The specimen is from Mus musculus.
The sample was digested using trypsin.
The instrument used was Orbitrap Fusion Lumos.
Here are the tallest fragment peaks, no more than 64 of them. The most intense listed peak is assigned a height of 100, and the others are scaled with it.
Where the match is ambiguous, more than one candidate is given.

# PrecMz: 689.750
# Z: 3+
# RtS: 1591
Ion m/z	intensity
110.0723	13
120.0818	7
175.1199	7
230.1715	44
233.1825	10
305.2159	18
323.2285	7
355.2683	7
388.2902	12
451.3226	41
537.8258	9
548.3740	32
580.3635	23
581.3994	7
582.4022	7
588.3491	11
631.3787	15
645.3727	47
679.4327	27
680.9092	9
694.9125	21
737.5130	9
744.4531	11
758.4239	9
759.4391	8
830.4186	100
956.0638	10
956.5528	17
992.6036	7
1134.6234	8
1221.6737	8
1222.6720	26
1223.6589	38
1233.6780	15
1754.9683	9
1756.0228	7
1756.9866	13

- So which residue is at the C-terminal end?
  Lysine, written K.

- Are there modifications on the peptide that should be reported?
  Modified: yes (a TMTpro tag on the N-terminus, a TMTpro tag on K1 and a TMTpro tag on K10).

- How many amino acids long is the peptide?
  Residue count: 10.

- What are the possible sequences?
  (+304.21)-K(+304.21)YSSTNVVEK(+304.21)
Estimated probability: 99%

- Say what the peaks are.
  451.3226 = y_1; 580.3635 = y_2; 679.4327 = y_3; 737.5130 = b_1; 537.8258 = b_4²⁺; 588.3491 = b_5²⁺; 645.3727 = b_6²⁺; 694.9125 = b_7²⁺; 744.4531 = b_8²⁺; 305.2159 = intact tag

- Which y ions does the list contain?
  y1, y2 and y3.

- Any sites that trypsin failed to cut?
  1, C-terminal to K1.

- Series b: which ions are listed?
  b1, b4, b5, b6, b7 and b8.